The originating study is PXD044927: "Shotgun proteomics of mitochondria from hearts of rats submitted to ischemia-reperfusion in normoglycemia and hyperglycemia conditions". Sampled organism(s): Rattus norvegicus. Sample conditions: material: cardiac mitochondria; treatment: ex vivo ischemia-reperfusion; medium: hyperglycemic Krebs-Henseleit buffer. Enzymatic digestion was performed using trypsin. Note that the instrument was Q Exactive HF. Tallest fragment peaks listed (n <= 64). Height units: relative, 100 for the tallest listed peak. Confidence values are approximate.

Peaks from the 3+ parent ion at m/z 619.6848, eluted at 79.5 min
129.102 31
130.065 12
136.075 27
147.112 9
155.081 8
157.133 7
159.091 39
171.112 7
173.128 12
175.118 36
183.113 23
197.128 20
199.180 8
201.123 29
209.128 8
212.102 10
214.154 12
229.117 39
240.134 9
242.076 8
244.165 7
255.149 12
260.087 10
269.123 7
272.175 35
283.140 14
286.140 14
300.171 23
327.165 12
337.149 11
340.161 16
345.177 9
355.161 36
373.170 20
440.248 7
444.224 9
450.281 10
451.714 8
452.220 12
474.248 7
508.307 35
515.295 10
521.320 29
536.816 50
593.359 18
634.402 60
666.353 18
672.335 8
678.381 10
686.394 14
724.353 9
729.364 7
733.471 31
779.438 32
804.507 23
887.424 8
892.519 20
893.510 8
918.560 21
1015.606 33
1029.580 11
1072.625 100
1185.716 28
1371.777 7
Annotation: 175.118 (y(1)) | 450.281 (y(3)) | 521.320 (y(4)) | 634.402 (y(5)) | 733.471 (y(6)) | 804.507 (y(7)) | 918.560 (y(8)) | 1015.606 (y(9)) | 508.307 (y(9)++) | 1072.625 (y(10)) | 536.816 (y(10)++) | 1185.716 (y(11)) | 593.359 (y(11)++) | 1371.777 (y(12)) | 686.394 (y(12)++) | 229.117 (b(2)) | 286.140 (b(3)) | 373.170 (b(4)) | 672.335 (b(6)) | 355.161 (b(4)-H2O) | 201.123 (a(2)) | 345.177 (a(4)) | 155.081 (internal GP) | 171.112 (internal LG) | 212.102 (internal PN) | 242.076 (internal DGS-H2O) | 260.087 (internal DGS) | 269.123 (internal GPN) | 272.175 (internal IW-CO) | 283.140 (internal PNA) | 300.171 (internal IW) | 340.161 (internal GPNA) | 444.224 (internal GSIW) | 159.091 (Imm-W)
Suggested sequence: LDGSIWLGPNAVLAFKR 99%
Monoisotopic mass: 1856.0309 Da
Explained intensity: 68%
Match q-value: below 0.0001
Source protein: L-2-hydroxyglutarate dehydrogenase, mitochondrial (L2hgdh, D3ZVS2)
Residues: 319-335
Protein's organism: Rattus norvegicus
Order not shown by the fragments: L1-D2, F15-K16